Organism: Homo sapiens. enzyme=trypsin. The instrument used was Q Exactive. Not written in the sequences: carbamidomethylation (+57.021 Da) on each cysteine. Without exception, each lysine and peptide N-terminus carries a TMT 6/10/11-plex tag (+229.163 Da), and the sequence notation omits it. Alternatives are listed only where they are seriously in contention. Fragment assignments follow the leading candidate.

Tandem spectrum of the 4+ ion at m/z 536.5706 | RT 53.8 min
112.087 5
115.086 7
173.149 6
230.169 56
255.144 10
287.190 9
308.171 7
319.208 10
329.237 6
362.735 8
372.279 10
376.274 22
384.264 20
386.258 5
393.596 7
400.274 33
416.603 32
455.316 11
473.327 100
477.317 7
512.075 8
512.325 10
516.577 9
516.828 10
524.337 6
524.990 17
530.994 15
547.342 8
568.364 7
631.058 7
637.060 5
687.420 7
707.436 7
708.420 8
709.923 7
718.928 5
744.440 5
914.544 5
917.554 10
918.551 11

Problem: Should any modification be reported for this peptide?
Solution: Yes, record phosphorylation on S8.

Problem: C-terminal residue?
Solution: K = lysine.

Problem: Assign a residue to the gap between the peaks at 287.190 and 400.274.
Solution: With a residue mass of 113.084, leucine or isoleucine (L/I) matches the gap of 113.084.

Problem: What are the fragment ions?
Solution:
y1+ +K 376.27
y2+ +P 473.33
b1+ +G 287.19
b2+ +L 400.27
b4+ +PA 568.36
b5++ +R 362.74
b7+++ +PK 393.60
y2-H2O+ 455.32
b5-NH3+ 707.44
a2+ 372.28
precursor-H3PO4++++ 512.08
immonium R-NH3 112.09
whole tag 230.17
precursor-H3PO4++++ M+1 512.33

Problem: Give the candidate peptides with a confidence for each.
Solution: GLPARPKS[+79.9663]PLDPK
Match confidence: near certain

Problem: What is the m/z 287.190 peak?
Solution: The annotation at m/z 287.190 is b1+, which stands for the first residue (G), charge 1+.